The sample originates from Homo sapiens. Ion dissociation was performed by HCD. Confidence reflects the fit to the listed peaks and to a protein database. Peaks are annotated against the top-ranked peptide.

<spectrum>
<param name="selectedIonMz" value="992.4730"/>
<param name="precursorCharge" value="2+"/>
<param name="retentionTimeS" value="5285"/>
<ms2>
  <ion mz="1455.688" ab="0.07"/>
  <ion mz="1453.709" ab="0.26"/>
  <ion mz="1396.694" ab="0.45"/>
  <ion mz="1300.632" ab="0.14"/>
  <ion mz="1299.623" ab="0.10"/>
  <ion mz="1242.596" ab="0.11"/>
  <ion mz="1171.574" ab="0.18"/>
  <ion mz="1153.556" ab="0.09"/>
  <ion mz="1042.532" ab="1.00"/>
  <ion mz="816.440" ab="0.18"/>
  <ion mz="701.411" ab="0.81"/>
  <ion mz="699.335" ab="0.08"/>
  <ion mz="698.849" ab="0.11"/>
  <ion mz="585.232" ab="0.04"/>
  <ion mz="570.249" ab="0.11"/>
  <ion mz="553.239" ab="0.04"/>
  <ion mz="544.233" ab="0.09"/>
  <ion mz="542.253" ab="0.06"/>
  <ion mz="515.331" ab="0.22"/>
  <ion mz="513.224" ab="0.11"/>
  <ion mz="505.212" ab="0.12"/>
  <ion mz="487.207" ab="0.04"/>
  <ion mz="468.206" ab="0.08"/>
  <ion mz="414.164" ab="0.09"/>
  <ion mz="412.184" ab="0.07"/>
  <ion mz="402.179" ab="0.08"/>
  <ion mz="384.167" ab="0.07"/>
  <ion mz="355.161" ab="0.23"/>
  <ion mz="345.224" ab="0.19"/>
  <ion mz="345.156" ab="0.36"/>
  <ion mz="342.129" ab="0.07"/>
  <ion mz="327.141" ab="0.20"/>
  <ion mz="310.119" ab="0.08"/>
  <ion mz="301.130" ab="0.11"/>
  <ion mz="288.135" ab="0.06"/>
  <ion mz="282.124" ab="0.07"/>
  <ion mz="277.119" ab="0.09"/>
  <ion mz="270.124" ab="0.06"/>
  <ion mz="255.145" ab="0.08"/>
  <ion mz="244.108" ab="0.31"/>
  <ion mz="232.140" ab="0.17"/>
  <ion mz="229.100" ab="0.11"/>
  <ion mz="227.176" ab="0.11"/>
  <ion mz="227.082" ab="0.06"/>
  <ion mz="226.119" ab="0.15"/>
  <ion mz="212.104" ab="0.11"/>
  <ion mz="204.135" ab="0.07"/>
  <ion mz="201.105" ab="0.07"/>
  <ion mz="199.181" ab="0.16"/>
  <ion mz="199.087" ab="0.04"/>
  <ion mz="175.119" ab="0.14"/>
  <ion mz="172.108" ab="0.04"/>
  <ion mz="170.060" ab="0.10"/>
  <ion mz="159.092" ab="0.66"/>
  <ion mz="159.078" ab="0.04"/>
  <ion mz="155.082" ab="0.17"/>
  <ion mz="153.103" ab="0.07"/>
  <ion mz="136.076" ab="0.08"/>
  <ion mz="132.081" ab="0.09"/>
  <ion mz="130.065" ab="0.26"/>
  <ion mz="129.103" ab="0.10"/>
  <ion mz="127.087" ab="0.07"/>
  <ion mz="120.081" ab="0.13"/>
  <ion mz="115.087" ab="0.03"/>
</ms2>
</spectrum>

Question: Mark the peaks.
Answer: y1 +R = 175.119, y2 +G = 232.140, y3 +L = 345.224, y5 +GI = 515.331, y6 +W = 701.411, y7 +D = 816.440, y9 +PE = 1042.532, y10 +E = 1171.574, y12 +GA = 1299.623, y13 +P = 1396.694, y13++ = 698.849, y14 +G = 1453.709, b2 +WG = 244.108, b3 +T = 345.156, y10-H2O = 1153.556, b3-H2O = 327.141, b4-H2O = 513.224, b5-H2O = 570.249, int. GP-CO = 127.087, int. GP = 155.082, int. GT = 159.078, int. IL-CO = 199.181, int. GPG = 212.104, int. PGA = 226.119, int. IL = 227.176, int. TW-H2O = 270.124, int. TW = 288.135, int. PED = 342.129, int. PGAE = 355.161, int. GTWG = 402.179, int. PEDWG = 585.232, immonium W = 159.092, y12 iso1 = 1300.632

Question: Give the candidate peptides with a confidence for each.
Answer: WGTWGPGAEPEDWGILGR
Conf.: almost certain, 99%